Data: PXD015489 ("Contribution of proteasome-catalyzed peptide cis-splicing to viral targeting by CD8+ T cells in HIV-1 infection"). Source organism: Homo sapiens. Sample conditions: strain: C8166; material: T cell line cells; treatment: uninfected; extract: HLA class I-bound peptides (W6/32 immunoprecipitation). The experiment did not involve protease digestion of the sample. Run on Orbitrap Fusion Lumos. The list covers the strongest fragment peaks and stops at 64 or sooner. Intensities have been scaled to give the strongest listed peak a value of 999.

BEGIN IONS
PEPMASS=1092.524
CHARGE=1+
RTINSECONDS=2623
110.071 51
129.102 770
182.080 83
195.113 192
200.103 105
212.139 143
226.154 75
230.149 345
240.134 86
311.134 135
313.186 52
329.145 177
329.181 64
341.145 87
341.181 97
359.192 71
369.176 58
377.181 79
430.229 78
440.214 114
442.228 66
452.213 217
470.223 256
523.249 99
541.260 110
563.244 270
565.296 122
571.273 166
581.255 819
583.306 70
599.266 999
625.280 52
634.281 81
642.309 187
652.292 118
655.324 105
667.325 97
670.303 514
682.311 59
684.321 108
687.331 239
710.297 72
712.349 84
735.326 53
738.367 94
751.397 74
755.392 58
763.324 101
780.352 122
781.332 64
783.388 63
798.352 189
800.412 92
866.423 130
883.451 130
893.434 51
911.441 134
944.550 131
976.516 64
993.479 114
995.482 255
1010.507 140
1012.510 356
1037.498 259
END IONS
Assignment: (pyro)-QETKEAQLY (firm, 99%)
Mods: cyclisation to pyroglutamate on the N-terminus; Elemental formula: C48H73N11O18; Theoretical neutral mass: 1091.5135 Da; Intensity explained: 45%; Bonds covered: 5 of 8; From protein: Nuclear autoantigenic sperm protein (NASP, P49321); Neutral mass: 1091.517 Da
Peak identities:
y1: 182.080
int. EAQ-H2O: 311.134
int. AQL: 313.186
int. EAQ: 329.145
int. KEA: 329.181
int. ETK-H2O: 341.181
int. ETK: 359.192
int. TKEA: 430.229
a4: 442.228
b4-H2O: 452.213
b4: 470.223
a5: 571.273
b5-H2O: 581.255
b5: 599.266
a6: 642.309
b6-H2O: 652.292
b6: 670.303
y6: 751.397
b7-H2O: 780.352
b7-NH3: 781.332
a8: 883.451
b8-H2O: 893.434
b8: 911.441